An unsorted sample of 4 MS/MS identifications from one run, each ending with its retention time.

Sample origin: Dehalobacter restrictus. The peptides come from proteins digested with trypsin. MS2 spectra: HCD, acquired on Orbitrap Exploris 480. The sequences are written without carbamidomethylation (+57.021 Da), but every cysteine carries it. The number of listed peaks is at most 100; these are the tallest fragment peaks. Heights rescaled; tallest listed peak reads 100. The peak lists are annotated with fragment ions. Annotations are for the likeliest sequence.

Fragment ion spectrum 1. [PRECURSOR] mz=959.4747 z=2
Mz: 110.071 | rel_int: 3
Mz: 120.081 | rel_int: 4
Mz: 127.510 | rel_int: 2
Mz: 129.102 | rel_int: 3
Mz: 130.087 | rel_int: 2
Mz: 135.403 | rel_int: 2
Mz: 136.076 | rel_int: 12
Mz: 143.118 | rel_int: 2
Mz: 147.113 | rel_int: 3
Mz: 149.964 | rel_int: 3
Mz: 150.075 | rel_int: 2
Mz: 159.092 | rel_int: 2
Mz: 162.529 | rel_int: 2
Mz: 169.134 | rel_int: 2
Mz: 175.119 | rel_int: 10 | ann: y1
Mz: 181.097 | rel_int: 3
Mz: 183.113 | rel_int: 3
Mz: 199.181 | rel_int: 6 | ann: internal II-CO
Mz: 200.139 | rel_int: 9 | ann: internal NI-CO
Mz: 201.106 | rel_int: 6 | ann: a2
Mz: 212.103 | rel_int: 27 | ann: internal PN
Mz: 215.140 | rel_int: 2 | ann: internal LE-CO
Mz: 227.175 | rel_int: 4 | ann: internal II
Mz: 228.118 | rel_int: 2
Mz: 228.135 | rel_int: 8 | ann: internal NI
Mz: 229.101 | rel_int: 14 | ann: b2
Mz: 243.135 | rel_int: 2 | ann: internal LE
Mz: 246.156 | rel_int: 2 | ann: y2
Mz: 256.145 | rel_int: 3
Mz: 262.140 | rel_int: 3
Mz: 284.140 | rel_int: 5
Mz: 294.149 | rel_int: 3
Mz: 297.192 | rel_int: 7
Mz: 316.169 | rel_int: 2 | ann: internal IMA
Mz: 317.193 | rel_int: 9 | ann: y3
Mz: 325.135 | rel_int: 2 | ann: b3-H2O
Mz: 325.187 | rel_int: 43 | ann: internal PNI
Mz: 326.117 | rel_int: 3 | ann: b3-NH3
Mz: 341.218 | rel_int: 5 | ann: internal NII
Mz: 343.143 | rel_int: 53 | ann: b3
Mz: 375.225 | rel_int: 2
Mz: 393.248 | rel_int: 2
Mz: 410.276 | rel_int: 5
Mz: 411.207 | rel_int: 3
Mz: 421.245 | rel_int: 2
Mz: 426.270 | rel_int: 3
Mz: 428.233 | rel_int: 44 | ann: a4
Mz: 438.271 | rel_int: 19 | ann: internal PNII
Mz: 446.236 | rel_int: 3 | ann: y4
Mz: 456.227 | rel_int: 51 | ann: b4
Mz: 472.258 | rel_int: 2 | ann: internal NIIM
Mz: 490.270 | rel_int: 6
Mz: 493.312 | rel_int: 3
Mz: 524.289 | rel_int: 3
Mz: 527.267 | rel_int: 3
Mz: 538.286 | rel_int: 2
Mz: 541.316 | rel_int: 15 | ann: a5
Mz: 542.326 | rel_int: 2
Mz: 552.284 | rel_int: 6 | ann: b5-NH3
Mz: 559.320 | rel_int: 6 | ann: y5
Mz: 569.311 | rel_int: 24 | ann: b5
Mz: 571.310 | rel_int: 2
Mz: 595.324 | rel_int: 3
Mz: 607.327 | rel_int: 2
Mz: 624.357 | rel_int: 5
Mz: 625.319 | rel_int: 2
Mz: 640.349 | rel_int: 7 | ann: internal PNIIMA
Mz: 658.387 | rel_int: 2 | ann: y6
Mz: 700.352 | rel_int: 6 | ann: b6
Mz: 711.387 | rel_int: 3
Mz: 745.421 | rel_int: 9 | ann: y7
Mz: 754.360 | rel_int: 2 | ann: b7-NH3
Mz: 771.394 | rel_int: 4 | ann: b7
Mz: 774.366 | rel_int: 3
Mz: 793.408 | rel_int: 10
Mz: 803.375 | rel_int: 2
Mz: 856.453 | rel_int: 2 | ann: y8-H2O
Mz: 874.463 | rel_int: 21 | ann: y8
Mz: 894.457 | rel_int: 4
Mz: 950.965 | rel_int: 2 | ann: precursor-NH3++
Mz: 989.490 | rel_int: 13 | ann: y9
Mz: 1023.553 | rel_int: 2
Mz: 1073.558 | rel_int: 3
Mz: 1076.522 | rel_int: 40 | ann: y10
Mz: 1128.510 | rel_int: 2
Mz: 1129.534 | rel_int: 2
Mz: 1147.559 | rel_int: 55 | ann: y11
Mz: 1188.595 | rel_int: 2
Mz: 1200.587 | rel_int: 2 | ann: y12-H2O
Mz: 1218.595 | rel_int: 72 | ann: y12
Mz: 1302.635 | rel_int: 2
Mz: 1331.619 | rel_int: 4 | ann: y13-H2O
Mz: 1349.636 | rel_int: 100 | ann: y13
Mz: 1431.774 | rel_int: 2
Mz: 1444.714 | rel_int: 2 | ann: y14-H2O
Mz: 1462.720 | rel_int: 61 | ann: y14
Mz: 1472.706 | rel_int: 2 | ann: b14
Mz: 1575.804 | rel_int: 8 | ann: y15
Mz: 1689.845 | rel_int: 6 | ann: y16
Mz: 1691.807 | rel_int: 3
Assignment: MPNIIMAASDESVLEAAR
Probability correct: 0.99
RT: 69.7 min

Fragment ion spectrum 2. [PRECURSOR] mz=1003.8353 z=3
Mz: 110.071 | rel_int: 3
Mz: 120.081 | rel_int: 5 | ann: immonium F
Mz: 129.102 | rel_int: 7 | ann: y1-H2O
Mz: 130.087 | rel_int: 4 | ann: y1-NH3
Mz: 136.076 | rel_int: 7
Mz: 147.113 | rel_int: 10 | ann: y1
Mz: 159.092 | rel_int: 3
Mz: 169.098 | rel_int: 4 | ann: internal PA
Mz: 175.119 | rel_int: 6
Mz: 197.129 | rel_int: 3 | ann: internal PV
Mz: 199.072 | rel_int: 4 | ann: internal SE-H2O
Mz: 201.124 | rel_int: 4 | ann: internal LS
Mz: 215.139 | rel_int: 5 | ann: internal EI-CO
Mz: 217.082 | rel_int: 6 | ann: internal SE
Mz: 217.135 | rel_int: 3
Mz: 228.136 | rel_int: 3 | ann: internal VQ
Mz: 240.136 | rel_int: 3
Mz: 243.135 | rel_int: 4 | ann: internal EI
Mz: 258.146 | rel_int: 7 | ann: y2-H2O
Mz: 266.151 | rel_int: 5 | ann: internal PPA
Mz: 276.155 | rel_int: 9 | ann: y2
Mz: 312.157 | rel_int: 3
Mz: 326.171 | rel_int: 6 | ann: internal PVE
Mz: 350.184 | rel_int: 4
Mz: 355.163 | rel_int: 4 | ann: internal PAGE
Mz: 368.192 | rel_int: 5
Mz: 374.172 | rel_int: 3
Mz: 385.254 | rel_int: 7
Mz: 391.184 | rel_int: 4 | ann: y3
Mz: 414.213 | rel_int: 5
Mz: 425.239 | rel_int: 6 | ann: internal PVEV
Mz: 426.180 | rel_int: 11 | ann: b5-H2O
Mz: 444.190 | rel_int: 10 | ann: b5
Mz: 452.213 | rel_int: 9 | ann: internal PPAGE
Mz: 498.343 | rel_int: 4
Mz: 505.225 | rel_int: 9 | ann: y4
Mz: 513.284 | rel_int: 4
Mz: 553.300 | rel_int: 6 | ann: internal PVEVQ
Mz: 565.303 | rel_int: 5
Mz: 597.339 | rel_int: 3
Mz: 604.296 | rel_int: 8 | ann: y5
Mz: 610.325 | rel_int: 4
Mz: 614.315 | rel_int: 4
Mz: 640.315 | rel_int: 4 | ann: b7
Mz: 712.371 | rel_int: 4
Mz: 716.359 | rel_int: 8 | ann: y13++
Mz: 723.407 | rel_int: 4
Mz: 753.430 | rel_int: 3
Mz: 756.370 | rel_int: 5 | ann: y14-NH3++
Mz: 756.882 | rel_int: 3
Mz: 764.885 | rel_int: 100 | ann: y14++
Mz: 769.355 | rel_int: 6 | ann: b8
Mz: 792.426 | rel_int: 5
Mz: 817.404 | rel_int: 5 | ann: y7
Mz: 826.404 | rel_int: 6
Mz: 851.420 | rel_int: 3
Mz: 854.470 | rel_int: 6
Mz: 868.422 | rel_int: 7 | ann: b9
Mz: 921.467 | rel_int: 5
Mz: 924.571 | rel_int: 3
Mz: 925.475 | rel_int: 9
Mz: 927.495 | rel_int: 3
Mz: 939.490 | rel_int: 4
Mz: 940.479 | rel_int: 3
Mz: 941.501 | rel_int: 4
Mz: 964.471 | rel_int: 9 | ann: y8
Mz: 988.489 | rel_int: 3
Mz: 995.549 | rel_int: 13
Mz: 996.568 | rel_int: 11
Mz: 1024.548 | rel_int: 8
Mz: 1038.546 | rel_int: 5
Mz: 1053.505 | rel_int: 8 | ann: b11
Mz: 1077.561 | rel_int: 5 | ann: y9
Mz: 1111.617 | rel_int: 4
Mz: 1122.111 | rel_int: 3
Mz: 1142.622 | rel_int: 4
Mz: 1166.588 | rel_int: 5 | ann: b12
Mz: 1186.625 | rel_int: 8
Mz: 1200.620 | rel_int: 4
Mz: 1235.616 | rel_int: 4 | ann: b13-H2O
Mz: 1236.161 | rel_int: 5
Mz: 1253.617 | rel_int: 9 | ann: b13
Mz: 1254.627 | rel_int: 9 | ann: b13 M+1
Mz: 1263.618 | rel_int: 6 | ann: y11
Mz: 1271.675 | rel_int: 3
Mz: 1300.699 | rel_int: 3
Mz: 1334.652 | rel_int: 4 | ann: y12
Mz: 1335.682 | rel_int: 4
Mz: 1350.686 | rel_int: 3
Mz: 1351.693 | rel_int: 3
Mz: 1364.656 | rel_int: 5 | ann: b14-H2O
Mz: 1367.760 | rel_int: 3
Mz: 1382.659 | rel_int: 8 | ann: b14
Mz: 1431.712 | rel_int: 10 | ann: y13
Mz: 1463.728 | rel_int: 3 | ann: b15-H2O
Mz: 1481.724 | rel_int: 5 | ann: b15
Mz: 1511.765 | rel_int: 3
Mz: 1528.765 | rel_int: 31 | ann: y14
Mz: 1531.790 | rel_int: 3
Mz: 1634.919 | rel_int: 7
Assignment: AGPSMPVEVQGLSEVPPAGEIFNVVNDEK
Probability correct: 0.99
RT: 73.8 min

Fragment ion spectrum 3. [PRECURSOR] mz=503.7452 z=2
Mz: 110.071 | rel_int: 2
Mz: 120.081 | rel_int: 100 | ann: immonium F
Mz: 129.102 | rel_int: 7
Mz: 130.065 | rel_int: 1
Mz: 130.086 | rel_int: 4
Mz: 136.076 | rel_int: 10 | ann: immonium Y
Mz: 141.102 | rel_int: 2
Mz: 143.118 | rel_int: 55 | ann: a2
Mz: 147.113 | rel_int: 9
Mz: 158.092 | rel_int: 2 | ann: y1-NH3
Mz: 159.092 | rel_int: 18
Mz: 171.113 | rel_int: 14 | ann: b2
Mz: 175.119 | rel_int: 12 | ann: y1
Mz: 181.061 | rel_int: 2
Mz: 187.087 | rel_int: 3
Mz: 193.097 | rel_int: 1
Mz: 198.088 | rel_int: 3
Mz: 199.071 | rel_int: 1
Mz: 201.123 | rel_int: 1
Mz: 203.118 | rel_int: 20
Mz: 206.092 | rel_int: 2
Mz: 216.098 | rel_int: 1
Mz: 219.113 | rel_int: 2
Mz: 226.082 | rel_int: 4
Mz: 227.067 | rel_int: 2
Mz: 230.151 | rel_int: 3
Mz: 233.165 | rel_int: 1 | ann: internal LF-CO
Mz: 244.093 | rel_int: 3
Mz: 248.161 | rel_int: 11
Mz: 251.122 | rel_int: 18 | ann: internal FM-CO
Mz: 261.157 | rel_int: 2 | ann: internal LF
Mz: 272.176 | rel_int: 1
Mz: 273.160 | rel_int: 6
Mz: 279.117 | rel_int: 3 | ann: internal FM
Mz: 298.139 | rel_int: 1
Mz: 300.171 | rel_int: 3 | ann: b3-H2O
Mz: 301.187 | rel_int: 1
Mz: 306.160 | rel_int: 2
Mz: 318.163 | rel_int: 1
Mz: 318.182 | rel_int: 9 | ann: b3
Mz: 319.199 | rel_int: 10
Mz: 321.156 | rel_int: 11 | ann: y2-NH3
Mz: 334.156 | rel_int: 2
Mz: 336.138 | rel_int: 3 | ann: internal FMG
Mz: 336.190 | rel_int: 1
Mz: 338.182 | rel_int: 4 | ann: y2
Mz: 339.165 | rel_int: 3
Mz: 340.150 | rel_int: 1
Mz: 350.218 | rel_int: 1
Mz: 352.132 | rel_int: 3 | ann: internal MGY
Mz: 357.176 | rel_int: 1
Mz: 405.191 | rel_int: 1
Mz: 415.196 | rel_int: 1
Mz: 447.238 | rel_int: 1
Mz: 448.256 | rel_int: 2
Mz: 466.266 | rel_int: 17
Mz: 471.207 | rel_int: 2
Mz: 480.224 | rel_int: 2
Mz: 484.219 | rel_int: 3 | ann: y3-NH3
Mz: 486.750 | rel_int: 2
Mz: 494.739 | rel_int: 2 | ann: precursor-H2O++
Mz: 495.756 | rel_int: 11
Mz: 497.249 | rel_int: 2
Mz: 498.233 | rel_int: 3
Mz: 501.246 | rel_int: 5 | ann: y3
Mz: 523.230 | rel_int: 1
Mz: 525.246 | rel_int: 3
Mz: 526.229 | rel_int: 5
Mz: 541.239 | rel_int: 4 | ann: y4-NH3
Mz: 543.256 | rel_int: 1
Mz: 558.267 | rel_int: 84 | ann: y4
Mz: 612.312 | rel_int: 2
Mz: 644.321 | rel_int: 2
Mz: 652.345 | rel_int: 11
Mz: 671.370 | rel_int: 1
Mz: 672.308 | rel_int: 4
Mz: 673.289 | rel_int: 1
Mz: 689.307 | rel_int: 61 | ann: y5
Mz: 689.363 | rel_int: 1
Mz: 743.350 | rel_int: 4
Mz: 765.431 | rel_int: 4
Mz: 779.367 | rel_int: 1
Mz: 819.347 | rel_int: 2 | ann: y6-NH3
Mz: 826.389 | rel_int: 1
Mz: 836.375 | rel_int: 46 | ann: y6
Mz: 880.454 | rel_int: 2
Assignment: GLFMGYYR
Probability correct: 0.99
RT: 59.6 min

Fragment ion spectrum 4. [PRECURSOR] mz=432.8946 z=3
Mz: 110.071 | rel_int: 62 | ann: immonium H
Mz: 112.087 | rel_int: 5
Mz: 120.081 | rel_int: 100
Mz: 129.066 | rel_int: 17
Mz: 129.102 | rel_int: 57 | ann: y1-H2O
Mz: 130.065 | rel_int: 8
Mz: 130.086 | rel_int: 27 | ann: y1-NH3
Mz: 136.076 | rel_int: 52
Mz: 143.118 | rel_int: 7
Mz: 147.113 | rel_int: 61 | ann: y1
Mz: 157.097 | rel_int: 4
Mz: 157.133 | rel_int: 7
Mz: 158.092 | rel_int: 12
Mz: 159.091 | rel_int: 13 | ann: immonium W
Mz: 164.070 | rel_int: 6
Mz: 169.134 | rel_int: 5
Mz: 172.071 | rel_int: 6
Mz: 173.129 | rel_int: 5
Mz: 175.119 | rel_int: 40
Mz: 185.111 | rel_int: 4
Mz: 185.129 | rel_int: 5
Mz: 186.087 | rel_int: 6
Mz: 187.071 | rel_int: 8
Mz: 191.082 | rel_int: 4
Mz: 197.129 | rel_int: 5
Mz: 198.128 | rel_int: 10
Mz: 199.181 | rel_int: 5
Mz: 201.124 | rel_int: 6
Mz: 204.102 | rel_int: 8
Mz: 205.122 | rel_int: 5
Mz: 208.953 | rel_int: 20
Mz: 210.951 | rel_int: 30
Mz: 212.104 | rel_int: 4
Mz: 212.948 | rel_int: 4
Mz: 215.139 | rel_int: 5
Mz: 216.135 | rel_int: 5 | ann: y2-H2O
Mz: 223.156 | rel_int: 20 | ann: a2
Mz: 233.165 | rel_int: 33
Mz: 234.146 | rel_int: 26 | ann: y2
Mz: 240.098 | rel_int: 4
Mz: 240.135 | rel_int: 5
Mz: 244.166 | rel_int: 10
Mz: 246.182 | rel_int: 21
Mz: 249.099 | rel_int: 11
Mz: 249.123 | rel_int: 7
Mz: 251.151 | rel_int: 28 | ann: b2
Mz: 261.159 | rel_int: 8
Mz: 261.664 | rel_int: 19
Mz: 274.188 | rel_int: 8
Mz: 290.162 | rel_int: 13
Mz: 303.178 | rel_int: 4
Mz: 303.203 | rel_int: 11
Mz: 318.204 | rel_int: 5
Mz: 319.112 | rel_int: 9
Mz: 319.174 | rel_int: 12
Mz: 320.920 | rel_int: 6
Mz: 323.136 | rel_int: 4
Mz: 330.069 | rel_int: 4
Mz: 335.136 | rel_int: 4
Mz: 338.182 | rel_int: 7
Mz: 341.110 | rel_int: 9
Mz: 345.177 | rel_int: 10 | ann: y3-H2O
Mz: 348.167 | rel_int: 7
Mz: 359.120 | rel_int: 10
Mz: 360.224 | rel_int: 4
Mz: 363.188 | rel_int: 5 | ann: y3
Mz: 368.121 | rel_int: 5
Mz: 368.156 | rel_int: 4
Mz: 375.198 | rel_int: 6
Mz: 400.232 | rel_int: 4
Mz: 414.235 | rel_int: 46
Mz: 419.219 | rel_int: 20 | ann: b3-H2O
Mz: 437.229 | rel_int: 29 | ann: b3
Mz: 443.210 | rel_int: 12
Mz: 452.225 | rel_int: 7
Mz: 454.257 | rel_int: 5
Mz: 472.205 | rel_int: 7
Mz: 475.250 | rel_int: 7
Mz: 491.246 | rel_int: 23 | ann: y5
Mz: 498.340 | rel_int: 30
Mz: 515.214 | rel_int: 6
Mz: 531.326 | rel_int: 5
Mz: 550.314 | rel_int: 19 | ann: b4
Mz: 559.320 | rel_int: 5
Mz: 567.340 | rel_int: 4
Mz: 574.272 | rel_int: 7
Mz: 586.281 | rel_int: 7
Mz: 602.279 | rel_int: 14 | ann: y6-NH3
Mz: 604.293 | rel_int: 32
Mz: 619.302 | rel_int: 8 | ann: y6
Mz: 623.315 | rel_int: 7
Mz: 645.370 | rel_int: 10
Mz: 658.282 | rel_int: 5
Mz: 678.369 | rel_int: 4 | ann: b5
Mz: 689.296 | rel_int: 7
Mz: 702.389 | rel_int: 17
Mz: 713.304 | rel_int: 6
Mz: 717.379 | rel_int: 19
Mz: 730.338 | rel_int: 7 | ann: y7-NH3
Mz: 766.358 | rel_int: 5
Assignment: HIWIQQGAESK
Probability correct: 0.99
RT: 44.5 min